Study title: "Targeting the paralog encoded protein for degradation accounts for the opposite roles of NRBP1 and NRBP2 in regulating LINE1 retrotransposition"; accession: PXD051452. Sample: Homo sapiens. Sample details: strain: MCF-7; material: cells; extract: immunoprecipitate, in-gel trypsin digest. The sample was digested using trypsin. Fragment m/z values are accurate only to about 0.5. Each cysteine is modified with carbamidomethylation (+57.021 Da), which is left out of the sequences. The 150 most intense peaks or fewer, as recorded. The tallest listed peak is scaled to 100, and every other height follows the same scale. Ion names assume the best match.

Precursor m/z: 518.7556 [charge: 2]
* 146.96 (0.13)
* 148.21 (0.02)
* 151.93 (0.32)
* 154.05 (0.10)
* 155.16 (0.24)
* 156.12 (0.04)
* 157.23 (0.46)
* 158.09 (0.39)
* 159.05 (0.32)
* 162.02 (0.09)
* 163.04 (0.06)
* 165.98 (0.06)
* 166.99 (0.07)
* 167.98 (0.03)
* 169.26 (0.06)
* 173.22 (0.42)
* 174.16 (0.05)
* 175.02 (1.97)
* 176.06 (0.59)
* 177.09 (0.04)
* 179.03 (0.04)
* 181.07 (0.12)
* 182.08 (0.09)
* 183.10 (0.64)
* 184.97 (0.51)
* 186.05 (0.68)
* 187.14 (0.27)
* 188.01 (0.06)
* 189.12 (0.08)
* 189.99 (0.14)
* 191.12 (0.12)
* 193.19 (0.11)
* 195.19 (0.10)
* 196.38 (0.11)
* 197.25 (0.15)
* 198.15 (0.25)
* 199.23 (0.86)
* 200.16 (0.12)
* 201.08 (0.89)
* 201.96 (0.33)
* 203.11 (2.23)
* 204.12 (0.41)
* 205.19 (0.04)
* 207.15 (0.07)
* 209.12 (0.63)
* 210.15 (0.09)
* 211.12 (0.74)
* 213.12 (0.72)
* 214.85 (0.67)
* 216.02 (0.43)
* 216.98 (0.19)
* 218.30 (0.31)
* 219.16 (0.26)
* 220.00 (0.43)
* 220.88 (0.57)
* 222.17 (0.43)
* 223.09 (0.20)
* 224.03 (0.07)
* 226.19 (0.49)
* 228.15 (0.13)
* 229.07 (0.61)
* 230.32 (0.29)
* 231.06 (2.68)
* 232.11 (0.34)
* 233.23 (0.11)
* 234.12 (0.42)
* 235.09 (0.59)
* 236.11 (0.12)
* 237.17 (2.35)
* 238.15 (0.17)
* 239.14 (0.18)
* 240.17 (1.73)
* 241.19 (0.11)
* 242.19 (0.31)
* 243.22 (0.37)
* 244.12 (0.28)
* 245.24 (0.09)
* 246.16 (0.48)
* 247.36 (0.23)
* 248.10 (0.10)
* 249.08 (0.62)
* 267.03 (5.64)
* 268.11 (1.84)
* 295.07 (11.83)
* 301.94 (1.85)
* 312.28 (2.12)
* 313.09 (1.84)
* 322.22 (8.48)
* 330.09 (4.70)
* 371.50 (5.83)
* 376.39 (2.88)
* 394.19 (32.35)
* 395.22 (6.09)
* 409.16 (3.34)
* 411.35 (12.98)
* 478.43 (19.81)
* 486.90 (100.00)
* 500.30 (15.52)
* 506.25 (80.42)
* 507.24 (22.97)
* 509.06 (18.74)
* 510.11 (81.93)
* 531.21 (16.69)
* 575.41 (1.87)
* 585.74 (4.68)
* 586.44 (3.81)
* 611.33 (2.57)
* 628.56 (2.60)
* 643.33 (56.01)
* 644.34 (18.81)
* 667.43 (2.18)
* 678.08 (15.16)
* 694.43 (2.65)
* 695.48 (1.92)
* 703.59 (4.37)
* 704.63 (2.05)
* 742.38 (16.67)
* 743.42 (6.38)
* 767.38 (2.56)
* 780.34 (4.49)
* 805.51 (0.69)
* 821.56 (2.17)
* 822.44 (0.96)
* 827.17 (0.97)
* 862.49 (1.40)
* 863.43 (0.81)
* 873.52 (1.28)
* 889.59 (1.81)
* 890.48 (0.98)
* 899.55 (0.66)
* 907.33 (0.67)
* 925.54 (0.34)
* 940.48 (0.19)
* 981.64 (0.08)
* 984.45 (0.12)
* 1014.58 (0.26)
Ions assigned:
y2: 322.22
y3: 409.16
y4: 506.25
y5: 643.33
y6: 742.38
b2: 295.07
b3: 394.19
b4: 531.21
a2: 267.03
parent-18^2: 510.11
b3 iso1: 395.22
y4 iso1: 507.24
y5 iso1: 644.34
y6 iso1: 743.42
Candidates:
* M[Oxidation]FVHPSFR | 0.99
Mods: oxidation on M1
Monoisotopic mass: 1035.4960 Da
Intensity explained: 56%
Cleavages seen: 5 of 7
Residues whose order the peaks leave open: M1-F2, F7-R8